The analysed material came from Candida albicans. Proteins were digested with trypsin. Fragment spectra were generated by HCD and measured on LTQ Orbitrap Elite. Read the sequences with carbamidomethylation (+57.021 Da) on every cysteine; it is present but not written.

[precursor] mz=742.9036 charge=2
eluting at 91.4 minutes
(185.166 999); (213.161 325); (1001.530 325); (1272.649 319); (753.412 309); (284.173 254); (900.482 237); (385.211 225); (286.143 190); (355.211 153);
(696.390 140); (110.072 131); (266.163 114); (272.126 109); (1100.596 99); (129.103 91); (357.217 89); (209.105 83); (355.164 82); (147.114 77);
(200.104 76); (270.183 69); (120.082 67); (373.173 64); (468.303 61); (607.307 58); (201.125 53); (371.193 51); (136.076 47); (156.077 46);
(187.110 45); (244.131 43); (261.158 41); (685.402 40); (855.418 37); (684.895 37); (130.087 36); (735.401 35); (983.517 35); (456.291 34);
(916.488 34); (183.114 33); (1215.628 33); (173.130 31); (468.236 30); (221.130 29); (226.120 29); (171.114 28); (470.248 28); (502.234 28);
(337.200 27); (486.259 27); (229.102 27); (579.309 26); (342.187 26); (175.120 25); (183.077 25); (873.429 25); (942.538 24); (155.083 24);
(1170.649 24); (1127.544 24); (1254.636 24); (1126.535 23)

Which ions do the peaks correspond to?
147.11 -> y1, 284.17 -> y2, 355.21 -> y3, 696.39 -> y6, 753.41 -> y7, 900.48 -> y8, 1001.53 -> y9, 1100.60 -> y10, 1215.63 -> y11, 1272.65 -> y12, 213.16 -> b2, 270.18 -> b3, 385.21 -> b4, 129.10 -> y1-H2O, 130.09 -> y1-NH3, 266.16 -> y2-H2O, 337.20 -> y3-H2O, 983.52 -> y9-H2O, 1254.64 -> y12-H2O, 185.17 -> a2, 357.22 -> a4, 155.08 -> int(GP), 171.11 -> int(IG), 173.13 -> int(VT-CO), 183.11 -> int(VT-H2O), 201.13 -> int(VT), 209.11 -> int(AH), 229.10 -> int(PM), 272.13 -> int(GDV), 286.14 -> int(IGD), 342.19 -> int(PML), 373.17 -> int(GDVT), 110.07 -> H immonium, 120.08 -> F immonium

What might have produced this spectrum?
VIGDVTFGPMLAHK - high, 99%